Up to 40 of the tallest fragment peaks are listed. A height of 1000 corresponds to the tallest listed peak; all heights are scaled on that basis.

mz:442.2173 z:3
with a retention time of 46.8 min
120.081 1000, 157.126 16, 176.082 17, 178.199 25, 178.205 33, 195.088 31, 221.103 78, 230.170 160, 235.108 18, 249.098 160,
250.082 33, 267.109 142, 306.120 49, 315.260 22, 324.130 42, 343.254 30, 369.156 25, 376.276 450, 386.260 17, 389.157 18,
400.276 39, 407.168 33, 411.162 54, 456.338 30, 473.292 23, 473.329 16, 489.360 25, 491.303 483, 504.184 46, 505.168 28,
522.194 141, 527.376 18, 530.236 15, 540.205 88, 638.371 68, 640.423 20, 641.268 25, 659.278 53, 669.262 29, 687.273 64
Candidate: EHGTDFFDK[TMT6plex]
Confidence: very strong, 99%
Mods: a TMT 6/10/11-plex tag on K9
Molecular formula: C57[13C]4H86N13[15N]O19
Precursor error: +0.2 ppm
Matched intensity: 84%
Backbone bonds with an ion: 6 of 8
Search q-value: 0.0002
Protein: BRISC complex subunit Abraxas 2 (Abraxas2, Q3TCJ1)
Protein's organism: Mus musculus
Neutral mass: 1323.630 Da
Residues the ladder does not order: E1-H2, T4-D5
Fragment annotation: imm F (120.081); int HG (195.088); cleaved tag (230.170); b2-H2O (249.098); b2 (267.109); b3-H2O (306.120); b3 (324.130); y1 (376.276); b4-H2O (407.168); int HGTD (411.162); y2-H2O (473.292); y2 (491.303); b5-H2O (522.194); b5 (540.205); y3 (638.371); a6 (659.278); b6-H2O (669.262); b6 (687.273)

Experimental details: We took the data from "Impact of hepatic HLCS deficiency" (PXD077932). The sample analysed here came from Mus musculus. Recorded for this sample: run type: fraction series; material: liver; genotype: Hlcs floxed; time: 24 h fasted; tmt mix: eGFP-injected control and iCre-injected Hlcs liver knockout; fraction: 12. The proteins had been digested by trypsin. Tandem mass spectra were obtained on Orbitrap Fusion Lumos by means of HCD fragmentation.